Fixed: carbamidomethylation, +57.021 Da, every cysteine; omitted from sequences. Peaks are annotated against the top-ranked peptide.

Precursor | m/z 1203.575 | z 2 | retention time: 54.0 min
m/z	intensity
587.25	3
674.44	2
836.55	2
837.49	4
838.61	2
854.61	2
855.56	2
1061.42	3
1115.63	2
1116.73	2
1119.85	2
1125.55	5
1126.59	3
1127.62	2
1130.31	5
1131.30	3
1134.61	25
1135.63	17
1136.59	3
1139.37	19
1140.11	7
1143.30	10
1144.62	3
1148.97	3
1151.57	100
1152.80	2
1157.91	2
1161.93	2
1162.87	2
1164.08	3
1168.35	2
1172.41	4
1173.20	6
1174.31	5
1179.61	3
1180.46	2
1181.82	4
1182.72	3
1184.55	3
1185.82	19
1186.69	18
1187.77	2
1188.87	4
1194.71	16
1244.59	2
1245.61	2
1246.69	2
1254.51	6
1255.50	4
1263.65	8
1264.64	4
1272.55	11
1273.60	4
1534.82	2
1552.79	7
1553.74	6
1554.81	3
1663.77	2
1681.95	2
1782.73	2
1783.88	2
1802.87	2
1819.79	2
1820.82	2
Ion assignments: y5 at 587.25, y6 at 674.44, y10 at 1134.61, y11 at 1263.65, y15 at 1782.73, y19 2+ at 1139.37, b10 at 1272.55, b15 at 1819.79, y11-H2O at 1245.61, y14-H2O at 1663.77, b9-H2O at 1125.55, b10-H2O at 1254.51, b15-NH3 at 1802.87, a9 at 1115.63, a10 at 1244.59, p-H2O 2+ at 1194.71, y10 M+1 at 1135.63, y11 M+1 at 1264.64, b10 M+1 at 1273.60, y15 M+1 at 1783.88, b15 M+1 at 1820.82
Peptide: ERPQLTECEEPSIYSPAFPR (99%)
Formula: C105H160N28O35S
Theoretical neutral mass: 2405.1322 Da
Backbone bonds with an ion: 6 of 19
Organism: Mus musculus
Neutral mass: 2405.135 Da

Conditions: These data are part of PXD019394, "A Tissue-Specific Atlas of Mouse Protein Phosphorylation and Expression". Species sampled: Mus musculus. Recorded for this sample: run type: fraction series; material: brain; extract: whole proteome, in-gel tryptic digest; fraction: 4. Proteins were cut into peptides with trypsin. Fragmentation was carried out by CID, with LTQ Orbitrap as the instrument. Fragment m/z values are accurate only to about 0.5.